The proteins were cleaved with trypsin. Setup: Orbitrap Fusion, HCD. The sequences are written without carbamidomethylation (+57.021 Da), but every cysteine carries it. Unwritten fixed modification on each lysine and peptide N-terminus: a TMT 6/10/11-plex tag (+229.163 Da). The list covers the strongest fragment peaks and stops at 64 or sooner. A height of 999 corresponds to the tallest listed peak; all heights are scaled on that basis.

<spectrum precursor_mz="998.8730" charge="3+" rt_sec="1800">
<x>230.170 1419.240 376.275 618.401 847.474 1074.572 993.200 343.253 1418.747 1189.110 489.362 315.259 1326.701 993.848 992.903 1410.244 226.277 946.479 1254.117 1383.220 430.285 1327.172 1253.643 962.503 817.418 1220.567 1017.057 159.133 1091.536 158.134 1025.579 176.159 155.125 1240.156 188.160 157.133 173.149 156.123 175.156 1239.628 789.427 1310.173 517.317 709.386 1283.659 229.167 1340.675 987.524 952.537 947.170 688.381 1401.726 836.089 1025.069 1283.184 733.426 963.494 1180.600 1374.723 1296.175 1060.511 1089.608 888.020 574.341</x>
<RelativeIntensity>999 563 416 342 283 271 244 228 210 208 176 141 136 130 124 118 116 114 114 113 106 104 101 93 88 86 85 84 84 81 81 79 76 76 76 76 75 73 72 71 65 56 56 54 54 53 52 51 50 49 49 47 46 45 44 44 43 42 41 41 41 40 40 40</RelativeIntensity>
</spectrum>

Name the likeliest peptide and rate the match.
LSSGNEENKKEEDNDEIK 0.99

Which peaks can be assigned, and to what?
mz,ion
230.17,tag ion
315.26,a1
343.25,b1
376.28,y1
430.29,b2
489.36,y2
517.32,b3
574.34,b4
618.40,y3
688.38,b5
709.39,b9(2+)
733.43,y4
789.43,y9(2+)
817.42,b6
847.47,y5
888.02,b10(2+)
946.48,b7
952.54,b11(2+)
962.50,y6
993.20,p-17(3+)
1017.06,b12(2+)
1025.07,y11(2+)
1025.58,y11(2+)+i
1060.51,b8
1074.57,b13(2+)
1089.61,y12(2+)
1091.54,y7
1180.60,b15-17(2+)
1189.11,b15(2+)
1220.57,y8
1239.63,y15(2+)
1253.64,b16(2+)
1283.18,y16(2+)
1310.17,b17(2+)
1326.70,y17(2+)

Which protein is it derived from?
Cysteine and histidine-rich domain-containing protein 1 (CHORDC1, Q9UHD1), residues 135 to 152.